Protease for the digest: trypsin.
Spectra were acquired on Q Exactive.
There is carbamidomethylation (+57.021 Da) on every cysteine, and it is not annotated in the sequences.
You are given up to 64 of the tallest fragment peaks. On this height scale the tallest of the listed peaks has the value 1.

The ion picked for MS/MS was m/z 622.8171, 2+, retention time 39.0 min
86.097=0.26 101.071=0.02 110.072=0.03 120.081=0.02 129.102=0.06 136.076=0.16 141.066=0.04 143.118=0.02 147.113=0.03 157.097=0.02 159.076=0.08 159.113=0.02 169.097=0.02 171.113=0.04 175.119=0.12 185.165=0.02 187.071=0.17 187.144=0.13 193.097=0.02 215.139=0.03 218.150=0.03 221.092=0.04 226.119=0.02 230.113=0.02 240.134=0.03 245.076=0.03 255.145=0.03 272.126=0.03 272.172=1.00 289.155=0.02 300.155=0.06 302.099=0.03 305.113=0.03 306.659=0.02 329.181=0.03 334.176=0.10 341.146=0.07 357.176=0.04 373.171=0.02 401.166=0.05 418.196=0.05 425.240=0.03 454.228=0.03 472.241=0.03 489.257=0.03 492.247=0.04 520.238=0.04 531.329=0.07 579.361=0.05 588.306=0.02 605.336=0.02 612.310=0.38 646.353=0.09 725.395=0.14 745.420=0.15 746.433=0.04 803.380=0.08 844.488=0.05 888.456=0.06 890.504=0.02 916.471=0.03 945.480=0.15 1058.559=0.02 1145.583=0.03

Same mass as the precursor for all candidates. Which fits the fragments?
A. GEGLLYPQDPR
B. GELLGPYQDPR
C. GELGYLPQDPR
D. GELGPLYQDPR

C, which is GELGYLPQDPR. Matched fragment ions of the b and y series: 8 for A, 6 for B, 12 for C and 9 for D.

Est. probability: 99%
Matched peaks: 86.097 -> imm L/I, 101.071 -> imm Q, 136.076 -> imm Y, 143.118 -> int LG-CO, 159.076 -> a2, 171.113 -> int LG, 175.119 -> y1, 187.071 -> b2, 193.097 -> int GY-CO, 221.092 -> int GY, 226.119 -> int PQ, 255.145 -> y2-NH3, 272.172 -> y2, 300.155 -> b3, 306.659 -> y5(2+), 329.181 -> a4, 334.176 -> int LGY, 341.146 -> int PQD, 357.176 -> b4, 454.228 -> int LPQD, 492.247 -> a5, 520.238 -> b5, 612.310 -> y5, 725.395 -> y6, 888.456 -> y7, 945.480 -> y8, 1058.559 -> y9
Probably mixed in: VGDEVVDGSVLR (2+, m/z 622.83): 157.097 -> b2, 272.126 -> b3, 401.166 -> b4, 646.353 -> y6, 745.420 -> y7, 844.488 -> y8, 1145.583 -> y11